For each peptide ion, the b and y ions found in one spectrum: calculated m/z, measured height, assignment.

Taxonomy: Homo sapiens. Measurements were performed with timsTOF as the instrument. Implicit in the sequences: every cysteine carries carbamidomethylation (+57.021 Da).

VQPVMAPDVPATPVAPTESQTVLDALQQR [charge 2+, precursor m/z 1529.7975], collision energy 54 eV
555.296	565 <b5>
937.481	659 <b9>
942.537	999 <y8>
1206.619	905 <b12>
1473.777	811 <b15>
1585.818	999 <y14>

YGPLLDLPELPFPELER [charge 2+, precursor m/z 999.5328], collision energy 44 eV
304.162	684 <y2>
318.145	198 <b3>
431.229	401 <b4>
544.313	583 <b5>
643.341	223 <y5>
659.340	999 <b6>
772.424	639 <b7>
790.409	553 <y6>
887.462	507 <y7>
998.519	456 <b9>
1000.546	517 <y8>
1111.603	254 <b10>
1129.589	264 <y9>
1226.642	365 <y10>
1339.726	325 <y11>
1355.725	167 <b12>
1454.753	254 <y12>

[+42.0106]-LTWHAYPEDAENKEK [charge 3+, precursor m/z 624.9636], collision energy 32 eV
276.155	254 <y2>
404.250	294 <y3>
407.698	553 <b6++>
417.204	416 <y7++>
518.293	999 <y4>
520.745	517 <b8++>
530.251	619 <y9++>
578.259	411 <b9++>
580.288	340 <b4>
647.302	294 <y11++>
647.336	254 <y5>
651.325	720 <b5>
715.831	330 <y12++>
718.373	385 <y6>
814.388	654 <b6>
833.400	542 <y7>
859.394	314 <y14++>
962.443	365 <y8>
1040.484	193 <b8>
1059.495	228 <y9>
1155.510	304 <b9>
1293.596	243 <y11>

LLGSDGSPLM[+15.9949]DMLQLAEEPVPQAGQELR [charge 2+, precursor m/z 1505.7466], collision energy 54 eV
545.304	651 <y4>
602.326	674 <y5>
630.309	730 <b7>
898.474	999 <y8>
1094.595	887 <y10>
1223.638	584 <y11>
1346.633	438 <b13>

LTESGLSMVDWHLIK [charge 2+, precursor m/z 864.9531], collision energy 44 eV
344.182	837 <b3>
373.281	871 <y3>
431.214	478 <b4>
488.235	299 <b5>
510.340	692 <y4>
688.351	555 <b7>
811.446	299 <y6>
819.392	427 <b8>
910.515	666 <y7>
1041.555	692 <y8>
1128.587	393 <y9>
1298.693	495 <y11>
1385.725	666 <y12>
1514.767	999 <y13>

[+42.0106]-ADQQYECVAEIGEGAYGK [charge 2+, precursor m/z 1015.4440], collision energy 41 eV
357.140	452 <b3>
367.198	999 <y3>
485.199	365 <b4>
624.299	460 <y6>
648.262	333 <b5>
681.320	714 <y7>
777.305	571 <b6>
794.404	404 <y8>
994.484	991 <y10>
1093.552	373 <y11>
1236.484	460 <b10>
1673.748	452 <y15>

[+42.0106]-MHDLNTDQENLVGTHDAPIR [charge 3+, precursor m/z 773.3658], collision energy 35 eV
354.693	561 <y6++>
405.217	614 <y7++>
426.144	751 <b3>
456.293	607 <y4>
483.262	914 <y9++>
571.320	542 <y5>
677.291	999 <b11++>
809.426	561 <y7>
866.448	679 <y8>
931.902	934 <b16++>
965.516	379 <y9>
1004.490	431 <y18++>

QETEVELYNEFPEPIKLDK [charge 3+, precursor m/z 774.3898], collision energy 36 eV
258.108	790 <b2>
357.231	720 <y6++>
375.224	621 <y3>
470.279	947 <y8++>
488.199	174 <b4>
503.319	244 <y4>
543.813	726 <y9++>
587.267	895 <b5>
608.335	999 <y10++>
616.403	523 <y5>
665.356	679 <y11++>
713.456	662 <y6>
716.310	709 <b6>
746.888	482 <y12++>
803.430	453 <y13++>
829.394	656 <b7>
842.498	261 <y7>
867.951	552 <y14++>
917.485	929 <y15++>
939.551	825 <y8>
982.007	825 <y16++>
992.457	366 <b8>
1032.530	679 <y17++>
1086.619	511 <y9>
1097.052	593 <y18++>
1106.500	325 <b9>
1215.662	203 <y10>
1235.543	273 <b10>
1329.705	279 <y11>

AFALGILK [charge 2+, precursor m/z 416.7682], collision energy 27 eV
219.113	468 <b2>
260.197	400 <y2>
290.150	302 <b3>
373.281	419 <y3>
403.234	517 <b4>
430.302	595 <y4>
543.386	551 <y5>
614.424	999 <y6>
761.492	507 <y7>